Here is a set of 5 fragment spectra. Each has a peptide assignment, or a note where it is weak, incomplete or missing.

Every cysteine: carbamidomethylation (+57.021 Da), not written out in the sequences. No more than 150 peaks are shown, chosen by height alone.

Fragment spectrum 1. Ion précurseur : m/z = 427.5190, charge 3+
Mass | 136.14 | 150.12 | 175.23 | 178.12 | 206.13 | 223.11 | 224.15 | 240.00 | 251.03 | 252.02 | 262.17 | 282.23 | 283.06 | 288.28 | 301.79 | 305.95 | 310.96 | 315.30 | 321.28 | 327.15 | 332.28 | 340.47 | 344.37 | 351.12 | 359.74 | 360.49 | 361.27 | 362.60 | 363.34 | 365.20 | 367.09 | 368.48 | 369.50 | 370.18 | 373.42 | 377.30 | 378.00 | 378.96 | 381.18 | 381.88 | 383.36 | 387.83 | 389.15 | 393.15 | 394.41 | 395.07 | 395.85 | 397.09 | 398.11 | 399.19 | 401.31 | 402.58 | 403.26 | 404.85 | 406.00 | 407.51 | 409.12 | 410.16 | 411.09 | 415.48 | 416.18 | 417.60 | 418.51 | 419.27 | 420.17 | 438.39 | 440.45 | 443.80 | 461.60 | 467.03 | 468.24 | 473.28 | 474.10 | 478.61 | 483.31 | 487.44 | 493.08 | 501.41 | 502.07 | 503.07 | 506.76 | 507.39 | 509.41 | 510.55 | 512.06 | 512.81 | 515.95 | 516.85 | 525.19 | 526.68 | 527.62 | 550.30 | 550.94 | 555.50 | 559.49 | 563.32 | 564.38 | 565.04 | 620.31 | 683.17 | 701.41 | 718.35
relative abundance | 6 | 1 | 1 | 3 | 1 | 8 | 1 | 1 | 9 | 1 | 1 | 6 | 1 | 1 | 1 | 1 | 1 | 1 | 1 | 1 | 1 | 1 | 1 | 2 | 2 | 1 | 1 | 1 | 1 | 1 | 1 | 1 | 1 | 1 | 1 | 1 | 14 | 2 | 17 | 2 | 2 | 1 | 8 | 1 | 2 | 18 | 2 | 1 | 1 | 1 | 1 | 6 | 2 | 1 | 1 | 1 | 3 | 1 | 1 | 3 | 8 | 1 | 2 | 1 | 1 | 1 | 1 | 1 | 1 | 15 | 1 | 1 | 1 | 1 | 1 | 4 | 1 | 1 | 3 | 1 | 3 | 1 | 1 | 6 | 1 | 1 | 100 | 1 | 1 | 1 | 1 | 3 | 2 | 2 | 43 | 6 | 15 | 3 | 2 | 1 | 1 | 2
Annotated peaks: a2 at 223.11 | b2 at 251.03 | y5 2+ at 282.23 | b4-NH3 at 378.00 | b4-NH3 isotope at 378.96 | y3 at 409.12 | y3 isotope at 410.16 | y9-H3PO4 2+ at 467.03 | y8 2+ at 487.44 | y9 2+ at 515.95 | y10 2+ at 559.49 | y5 at 563.32
Leading candidate: YSGSRS(ph)PGFSR
Reliability: moderate
Alternatives: YSGS(ph)RSPGFSR - very low
These differ only in where the modification sits.
Taxon: Mus musculus

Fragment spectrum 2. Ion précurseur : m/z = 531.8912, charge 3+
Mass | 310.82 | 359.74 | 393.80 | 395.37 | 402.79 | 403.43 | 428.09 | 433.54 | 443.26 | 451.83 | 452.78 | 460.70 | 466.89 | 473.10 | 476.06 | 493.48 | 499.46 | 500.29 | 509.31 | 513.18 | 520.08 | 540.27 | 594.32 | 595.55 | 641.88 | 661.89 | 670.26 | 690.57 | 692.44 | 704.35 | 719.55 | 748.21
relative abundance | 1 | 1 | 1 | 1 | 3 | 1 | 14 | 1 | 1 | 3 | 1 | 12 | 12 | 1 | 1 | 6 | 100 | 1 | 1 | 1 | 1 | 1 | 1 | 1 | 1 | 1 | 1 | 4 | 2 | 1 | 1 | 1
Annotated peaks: y7-H3PO4 2+ at 402.79 | y11-H3PO4 3+ at 428.09 | y7 2+ at 451.83 | y11 3+ at 460.70 | precursor-H3PO4 3+ at 499.46 | y11 2+ at 690.57
Leading candidate: VDGPRS(ph)PS(ph)YGRSR
Reliability: low
Alternatives: VDGPRS(ph)PSYGRS(ph)R - very low; VDGPRS(ph)PSY(ph)GRSR - very low
These differ only in where the modification sits.
Taxon: Mus musculus

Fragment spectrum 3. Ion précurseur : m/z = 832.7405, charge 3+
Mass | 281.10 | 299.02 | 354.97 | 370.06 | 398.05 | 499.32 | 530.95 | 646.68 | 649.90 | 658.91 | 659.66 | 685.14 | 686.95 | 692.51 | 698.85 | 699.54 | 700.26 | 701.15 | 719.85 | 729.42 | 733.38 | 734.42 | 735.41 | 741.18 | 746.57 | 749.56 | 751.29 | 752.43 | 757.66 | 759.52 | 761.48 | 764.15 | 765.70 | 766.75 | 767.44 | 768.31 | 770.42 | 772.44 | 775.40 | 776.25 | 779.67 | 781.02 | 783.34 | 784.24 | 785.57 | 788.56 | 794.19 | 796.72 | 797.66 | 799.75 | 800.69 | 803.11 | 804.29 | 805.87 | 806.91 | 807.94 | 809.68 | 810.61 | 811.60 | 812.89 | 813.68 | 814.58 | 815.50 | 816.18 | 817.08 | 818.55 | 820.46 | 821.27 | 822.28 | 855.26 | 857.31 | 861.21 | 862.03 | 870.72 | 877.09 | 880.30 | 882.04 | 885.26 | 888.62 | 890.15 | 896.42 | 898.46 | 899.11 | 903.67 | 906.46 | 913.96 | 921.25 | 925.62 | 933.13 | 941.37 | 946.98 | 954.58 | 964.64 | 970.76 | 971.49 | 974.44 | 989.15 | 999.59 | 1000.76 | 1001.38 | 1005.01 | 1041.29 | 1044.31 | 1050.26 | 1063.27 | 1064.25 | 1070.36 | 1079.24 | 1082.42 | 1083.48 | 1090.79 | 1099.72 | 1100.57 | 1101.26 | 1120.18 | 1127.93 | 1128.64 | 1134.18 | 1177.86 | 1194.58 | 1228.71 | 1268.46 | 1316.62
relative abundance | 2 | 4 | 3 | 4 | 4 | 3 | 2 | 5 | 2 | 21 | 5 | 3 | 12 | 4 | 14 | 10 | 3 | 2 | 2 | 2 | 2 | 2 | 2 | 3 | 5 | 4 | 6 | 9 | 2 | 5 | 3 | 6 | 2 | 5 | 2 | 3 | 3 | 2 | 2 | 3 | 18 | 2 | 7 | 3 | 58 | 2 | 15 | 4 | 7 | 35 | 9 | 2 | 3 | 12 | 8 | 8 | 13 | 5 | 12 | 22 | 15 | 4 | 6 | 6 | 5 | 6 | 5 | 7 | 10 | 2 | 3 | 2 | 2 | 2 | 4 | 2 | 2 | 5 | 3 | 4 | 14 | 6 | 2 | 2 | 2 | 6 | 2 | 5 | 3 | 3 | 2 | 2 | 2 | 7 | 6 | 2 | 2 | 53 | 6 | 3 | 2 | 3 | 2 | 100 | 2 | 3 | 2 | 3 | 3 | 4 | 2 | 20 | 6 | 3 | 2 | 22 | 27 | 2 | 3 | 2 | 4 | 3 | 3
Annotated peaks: b6 at 499.32 | y12 2+ at 698.85 | y6 at 734.42 | y21 3+ at 752.43 | y22 3+ or b9 at 785.57 | b10 at 898.46 | b11 or y18 2+ at 999.59 | y19 2+ at 1050.26 | y20 2+ at 1099.72 | y21 2+ at 1127.93
Leading candidate: AAVGVTGNDITTPPNKEPPPS(ph)PEK
Reliability: moderate
Alternatives: AAVGVTGNDITT(ph)PPNKEPPPSPEK - very low
These differ only in where the modification sits.
Taxon: Mus musculus

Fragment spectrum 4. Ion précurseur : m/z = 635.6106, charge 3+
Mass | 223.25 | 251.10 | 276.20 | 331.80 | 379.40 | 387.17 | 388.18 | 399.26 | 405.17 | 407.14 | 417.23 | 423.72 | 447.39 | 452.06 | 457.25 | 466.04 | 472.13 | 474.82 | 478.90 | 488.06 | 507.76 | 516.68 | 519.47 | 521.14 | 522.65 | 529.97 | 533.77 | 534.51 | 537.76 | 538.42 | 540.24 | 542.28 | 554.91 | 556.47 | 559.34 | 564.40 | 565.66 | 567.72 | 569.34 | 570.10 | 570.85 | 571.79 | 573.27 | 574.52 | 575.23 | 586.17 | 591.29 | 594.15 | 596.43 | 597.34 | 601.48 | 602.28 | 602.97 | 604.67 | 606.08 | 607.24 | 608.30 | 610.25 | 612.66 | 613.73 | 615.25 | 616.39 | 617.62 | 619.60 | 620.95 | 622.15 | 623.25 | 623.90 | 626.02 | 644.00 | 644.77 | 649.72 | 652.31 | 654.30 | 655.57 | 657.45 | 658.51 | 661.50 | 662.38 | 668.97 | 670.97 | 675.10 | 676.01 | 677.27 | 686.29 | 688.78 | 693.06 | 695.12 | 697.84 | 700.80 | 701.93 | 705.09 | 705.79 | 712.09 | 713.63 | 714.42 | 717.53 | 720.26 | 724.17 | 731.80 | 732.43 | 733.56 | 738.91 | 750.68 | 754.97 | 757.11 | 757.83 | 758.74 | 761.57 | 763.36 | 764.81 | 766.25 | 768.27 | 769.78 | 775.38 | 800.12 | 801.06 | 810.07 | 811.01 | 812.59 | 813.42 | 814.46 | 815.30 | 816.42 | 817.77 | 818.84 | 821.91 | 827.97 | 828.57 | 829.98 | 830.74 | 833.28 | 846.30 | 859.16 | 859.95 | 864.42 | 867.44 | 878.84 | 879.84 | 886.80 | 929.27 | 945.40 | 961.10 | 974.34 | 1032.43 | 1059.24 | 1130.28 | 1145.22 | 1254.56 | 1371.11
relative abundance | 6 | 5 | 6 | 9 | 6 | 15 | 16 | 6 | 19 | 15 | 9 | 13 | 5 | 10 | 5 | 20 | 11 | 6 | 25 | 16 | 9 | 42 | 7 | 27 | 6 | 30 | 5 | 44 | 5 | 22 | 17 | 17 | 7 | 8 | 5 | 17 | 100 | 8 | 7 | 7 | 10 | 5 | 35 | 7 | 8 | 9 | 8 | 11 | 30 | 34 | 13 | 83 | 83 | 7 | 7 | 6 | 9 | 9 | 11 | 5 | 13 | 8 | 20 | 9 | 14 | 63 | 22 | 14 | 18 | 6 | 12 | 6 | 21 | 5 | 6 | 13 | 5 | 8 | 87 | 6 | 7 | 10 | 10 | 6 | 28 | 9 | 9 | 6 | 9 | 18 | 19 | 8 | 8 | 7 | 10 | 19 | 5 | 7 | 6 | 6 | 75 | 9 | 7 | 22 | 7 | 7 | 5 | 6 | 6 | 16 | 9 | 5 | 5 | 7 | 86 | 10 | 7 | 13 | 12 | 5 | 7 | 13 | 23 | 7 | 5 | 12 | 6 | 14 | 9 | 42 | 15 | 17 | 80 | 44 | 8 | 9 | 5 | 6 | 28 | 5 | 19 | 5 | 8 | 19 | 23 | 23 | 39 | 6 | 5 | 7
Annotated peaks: b2 at 251.10 | y2 at 276.20 | y5 2+ at 331.80 | y3-H2O at 387.17 | y6 2+ or y3-NH3 at 388.18 | y3 at 405.17 | b4-H3PO4 at 407.14 | b8-H3PO4 2+ at 417.23 | y7 2+ at 423.72 | b8 2+ at 466.04 | y8 2+ or b4-NH3 at 488.06 | b10-H3PO4 2+ at 516.68 | y9 2+ at 538.42 | b10 2+ at 565.66 | b11-H3PO4 2+ at 573.27 | b5 at 602.28 | precursor-H3PO4 3+ at 602.97 | b11 2+ at 622.15 | y11 2+ at 652.31 | y5 at 662.38 | b12 2+ at 686.29 | y12 2+ at 700.80 | b13-H3PO4 2+ at 701.93 | b13 2+ at 750.68 | b14-H3PO4 2+ at 766.25 | y6 at 775.38 | b14 2+ at 815.30 | y14 2+ at 827.97 | b8-H3PO4 at 833.28 | y7 at 846.30 | b15 2+ at 879.84 | y8 at 974.34 | b10-H3PO4 at 1032.43 | b9 at 1059.24 | b10 at 1130.28
Leading candidate: SYSS(ph)PDITQALQEEEK
Reliability: low
Alternatives: S(ph)YSSPDITQALQEEEK - very low; SYS(ph)SPDITQALQEEEK - very low
These differ only in where the modification sits.
Taxon: Mus musculus

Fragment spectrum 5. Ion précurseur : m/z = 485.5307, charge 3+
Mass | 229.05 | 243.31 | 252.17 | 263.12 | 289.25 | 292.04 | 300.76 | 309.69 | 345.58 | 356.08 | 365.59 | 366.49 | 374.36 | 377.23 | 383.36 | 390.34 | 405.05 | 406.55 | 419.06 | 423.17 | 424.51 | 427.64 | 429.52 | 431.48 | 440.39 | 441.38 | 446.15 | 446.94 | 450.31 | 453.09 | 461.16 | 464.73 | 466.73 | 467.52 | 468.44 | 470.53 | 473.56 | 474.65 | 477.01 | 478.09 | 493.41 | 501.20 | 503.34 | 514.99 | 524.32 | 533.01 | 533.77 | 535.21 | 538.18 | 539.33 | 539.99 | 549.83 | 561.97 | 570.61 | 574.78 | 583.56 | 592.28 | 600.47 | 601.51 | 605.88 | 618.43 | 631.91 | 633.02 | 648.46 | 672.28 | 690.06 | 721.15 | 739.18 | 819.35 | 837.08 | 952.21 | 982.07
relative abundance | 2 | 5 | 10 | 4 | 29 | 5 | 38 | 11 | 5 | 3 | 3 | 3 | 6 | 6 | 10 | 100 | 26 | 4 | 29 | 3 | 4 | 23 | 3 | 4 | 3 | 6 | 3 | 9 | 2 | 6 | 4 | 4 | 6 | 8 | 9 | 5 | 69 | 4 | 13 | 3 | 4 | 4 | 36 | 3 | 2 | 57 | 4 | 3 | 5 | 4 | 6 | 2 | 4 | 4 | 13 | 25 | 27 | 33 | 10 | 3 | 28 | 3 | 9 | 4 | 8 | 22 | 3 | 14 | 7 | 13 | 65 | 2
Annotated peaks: y4 2+ at 252.17 | y2 at 289.25 | y5 2+ at 309.69 | y6 2+ at 383.36 | y3 at 390.34 | b7 2+ at 419.06 | b8-H3PO4 2+ at 427.64 | y8 2+ at 440.39 | b8 2+ at 477.01 | y4 at 503.34 | b9 2+ at 533.01 | b5-H3PO4 at 535.21 | b10-H2O 2+ at 574.78 | b10 2+ at 583.56 | y5 at 618.43 | b5 at 633.02 | b6-H2O at 672.28 | b6 at 690.06 | b7-H3PO4 at 739.18 | b7 at 837.08 | b8 at 952.21
Leading candidate: TCS(ph)FGGFDLTNR
Reliability: low
Alternatives: T(ph)CSFGGFDLTNR - low
These differ only in where the modification sits.
Taxon: Mus musculus

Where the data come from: Source species: Mus musculus. The protein sample was treated with trypsin for digestion. Acquired on LTQ Orbitrap. MS2 resolution: low (0.5 m/z tolerance).